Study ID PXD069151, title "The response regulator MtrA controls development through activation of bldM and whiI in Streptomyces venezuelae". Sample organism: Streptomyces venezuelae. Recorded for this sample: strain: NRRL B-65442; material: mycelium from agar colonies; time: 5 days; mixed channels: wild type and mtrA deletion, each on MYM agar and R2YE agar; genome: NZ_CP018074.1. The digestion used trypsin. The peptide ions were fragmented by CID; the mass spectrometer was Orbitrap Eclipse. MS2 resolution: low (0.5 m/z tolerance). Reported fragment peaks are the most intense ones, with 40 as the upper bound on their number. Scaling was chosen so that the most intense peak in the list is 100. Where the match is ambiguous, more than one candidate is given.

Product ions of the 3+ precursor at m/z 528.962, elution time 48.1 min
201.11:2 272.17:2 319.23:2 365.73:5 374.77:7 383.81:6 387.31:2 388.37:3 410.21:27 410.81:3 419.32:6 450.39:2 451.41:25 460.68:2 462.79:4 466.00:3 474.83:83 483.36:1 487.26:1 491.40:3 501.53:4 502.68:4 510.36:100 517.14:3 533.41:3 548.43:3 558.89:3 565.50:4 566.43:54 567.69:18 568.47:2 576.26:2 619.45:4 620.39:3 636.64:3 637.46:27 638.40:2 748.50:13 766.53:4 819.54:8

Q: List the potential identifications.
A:
1. (+304.21)-DISQAEADK(+304.21) (firm, 99%)

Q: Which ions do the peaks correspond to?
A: {"y3++": 319.23, "y4++": 383.81, "b5++ or y5-H2O++": 410.21, "y5++": 419.32, "y1": 451.41, "b6++": 474.83, "b7++": 510.36, "b2": 533.41, "y2-H2O": 548.43, "b8-H2O++": 558.89, "y2": 566.43, "b8++": 567.69, "y3-H2O": 619.45, "y3": 637.46, "y3 M+1": 638.40, "b4": 748.50, "y4": 766.53, "b5": 819.54}